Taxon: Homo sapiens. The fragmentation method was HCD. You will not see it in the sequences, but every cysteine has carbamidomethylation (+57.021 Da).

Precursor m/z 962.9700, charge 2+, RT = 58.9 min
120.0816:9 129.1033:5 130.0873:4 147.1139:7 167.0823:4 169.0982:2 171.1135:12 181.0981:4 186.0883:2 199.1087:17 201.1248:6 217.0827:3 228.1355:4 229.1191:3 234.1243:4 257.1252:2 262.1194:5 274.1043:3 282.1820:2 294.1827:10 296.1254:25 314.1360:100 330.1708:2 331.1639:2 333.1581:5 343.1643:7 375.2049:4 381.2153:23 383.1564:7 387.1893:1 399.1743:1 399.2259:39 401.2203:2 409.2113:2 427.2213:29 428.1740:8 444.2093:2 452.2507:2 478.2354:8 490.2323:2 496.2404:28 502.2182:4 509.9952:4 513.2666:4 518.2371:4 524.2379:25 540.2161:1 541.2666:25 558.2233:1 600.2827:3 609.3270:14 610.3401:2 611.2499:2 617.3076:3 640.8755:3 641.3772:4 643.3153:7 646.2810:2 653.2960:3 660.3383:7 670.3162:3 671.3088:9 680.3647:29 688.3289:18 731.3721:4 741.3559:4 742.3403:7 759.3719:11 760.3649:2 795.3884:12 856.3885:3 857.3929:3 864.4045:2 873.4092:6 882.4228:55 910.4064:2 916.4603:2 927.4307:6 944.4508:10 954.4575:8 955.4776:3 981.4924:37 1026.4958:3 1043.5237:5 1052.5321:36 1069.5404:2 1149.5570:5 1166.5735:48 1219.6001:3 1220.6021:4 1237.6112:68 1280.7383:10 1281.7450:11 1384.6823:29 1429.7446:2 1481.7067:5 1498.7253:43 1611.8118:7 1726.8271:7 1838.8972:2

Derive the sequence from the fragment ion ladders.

The neutral mass is 1923.925 Da for the 2+ precursor at m/z 962.9700.

y-ion ladder, read starting at the C-terminus, from H2O plus a proton (19.018):
y1 147.1139: +128.0961 = K
y2 294.1827: +147.0688 = F
y3 381.2153: +87.0326 = S
y4 496.2404: +115.0251 = D
y5 609.3270: +113.0866 = L/I
y6 680.3647: +71.0377 = A
y7 795.3884: +115.0237 = D
y8 882.4228: +87.0344 = S
y9 981.4924: +99.0696 = V
y10 1052.5321: +71.0397 = A
y11 1166.5735: +114.0414 = N
y12 1237.6112: +71.0377 = A
y13 1384.6823: +147.0711 = F
y14 1498.7253: +114.0430 = N
y15 1611.8118: +113.0865 = L/I
y16 1726.8271: +115.0153 = D
Last y -> MH+ (whole peptide): 198.11 = a gap that could be P + T

The b series goes from the N-terminus, and its starting value is a proton (1.007):
b2 199.1087: +198.1014 = a gap that could be P + T
b3 314.1360: +115.0273 = D
b4 427.2213: +113.0853 = L/I
b5 541.2666: +114.0453 = N
b6 688.3289: +147.0623 = F
b7 759.3719: +71.0430 = A
b8 873.4092: +114.0373 = N
b9 944.4508: +71.0416 = A
b10 1043.5237: +99.0729 = V

Together the steps give <198.1014>DLNFANAVSDALDSFK, with each open stretch written as its mass. L is written for L/I.

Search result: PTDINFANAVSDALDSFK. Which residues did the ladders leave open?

Gap 198.1014 -> PT (198.100)
Calculated mass 1923.921 Da; observed 1923.925 Da.

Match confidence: 0.99
Ion assignments: 314.14 b3, 1237.61 y12, 882.42 y8, 1166.57 y11, 1498.73 y14, 399.23 a4, 981.49 y9, 1052.53 y10, 427.22 b4, 680.36 y6, 1384.68 y13, 496.24 y4, 541.27 b5, 296.13 b3-H2O, 524.24 b5-NH3, 381.22 y3, 688.33 b6, 199.11 b2, 609.33 y5, 795.39 y7, 171.11 a2, 759.37 b7, 294.18 y2, 944.45 b9, 671.31 b6-NH3, 120.08 F immonium, 478.24 y4-H2O, 954.46 precursor-NH3++, 1611.81 y15, 343.16 DIN internal, 742.34 b7-NH3, 660.34 a6, 147.11 y1, 1726.83 y16, 201.12 DI-CO internal, 873.41 b8, 927.43 b9-NH3, 333.16 NFA internal, 262.12 NF internal, 1043.52 b10, 1149.56 y11-NH3, 1481.71 y14-NH3, 129.10 y1-H2O, 513.27 a5, 228.14 IN internal, 1220.60 y12-H2O isotope, 181.10 b2-H2O, 234.12 NF-CO internal, 741.36 b7-H2O, 375.20 INF internal, 130.09 y1-NH3, 731.37 a7, 857.39 b8-NH3 isotope, 670.32 b6-H2O, 1026.50 b10-NH3, 229.12 DI internal, 217.08 TD internal, 856.39 b8-NH3, 274.10 SDA internal, 1219.60 y12-H2O, 444.21 TDIN internal, 257.13 ANA internal, 186.09 AN internal, 490.23 DINF internal, 916.46 a9, 409.21 b4-H2O, 387.19 SDAL internal